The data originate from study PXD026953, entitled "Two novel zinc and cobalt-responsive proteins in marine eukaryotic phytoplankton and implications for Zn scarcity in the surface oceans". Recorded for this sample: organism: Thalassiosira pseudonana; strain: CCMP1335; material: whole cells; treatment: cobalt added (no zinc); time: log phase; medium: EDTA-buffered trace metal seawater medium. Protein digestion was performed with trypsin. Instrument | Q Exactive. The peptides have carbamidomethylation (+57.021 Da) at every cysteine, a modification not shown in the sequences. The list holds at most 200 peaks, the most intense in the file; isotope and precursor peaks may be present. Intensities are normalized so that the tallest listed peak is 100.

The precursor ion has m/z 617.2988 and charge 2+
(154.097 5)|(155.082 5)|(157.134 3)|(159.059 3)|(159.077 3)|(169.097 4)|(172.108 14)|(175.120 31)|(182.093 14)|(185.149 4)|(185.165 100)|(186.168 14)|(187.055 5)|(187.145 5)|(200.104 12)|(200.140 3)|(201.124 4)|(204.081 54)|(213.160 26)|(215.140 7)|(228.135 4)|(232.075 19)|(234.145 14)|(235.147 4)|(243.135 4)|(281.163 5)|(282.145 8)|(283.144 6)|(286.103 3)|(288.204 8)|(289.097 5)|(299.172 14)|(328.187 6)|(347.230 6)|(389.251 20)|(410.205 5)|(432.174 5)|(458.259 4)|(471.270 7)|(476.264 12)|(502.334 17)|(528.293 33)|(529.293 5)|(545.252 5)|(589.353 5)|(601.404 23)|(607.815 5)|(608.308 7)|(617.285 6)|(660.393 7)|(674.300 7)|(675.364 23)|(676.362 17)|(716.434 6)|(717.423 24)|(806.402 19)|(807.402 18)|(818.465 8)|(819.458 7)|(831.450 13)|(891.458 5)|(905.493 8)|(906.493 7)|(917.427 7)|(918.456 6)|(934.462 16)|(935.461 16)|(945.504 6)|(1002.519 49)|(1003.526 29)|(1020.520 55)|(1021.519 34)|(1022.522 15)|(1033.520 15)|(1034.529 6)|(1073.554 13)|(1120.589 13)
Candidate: CAGNDDVITLR
Confidence: 99%
Mods: only the fixed ones | Chemical formula: C49H84N16O19S | Theoretical neutral mass: 1232.5819 Da | Bonds covered: 10 of 10 | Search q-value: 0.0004 | Neutral mass: 1232.583 Da | Residues the ladder does not order: none
Peaks accounted for:
175.120,y1
204.081,a2
232.075,b2
288.204,y2
289.097,b3
389.251,y3
502.334,y4
601.404,y5
716.434,y6
831.450,y7
945.504,y8
1002.519,y9
1003.526,y9 M+1
1073.554,y10
Probable second peptide in the scan: IVDSTGALEISK, charge 2, m/z 616.84; its peaks: b2 213.160, y2 234.145, b3 328.187, y3 347.230, y5 589.353, y6 660.393, y8 818.465, y9 905.493, y10 1020.520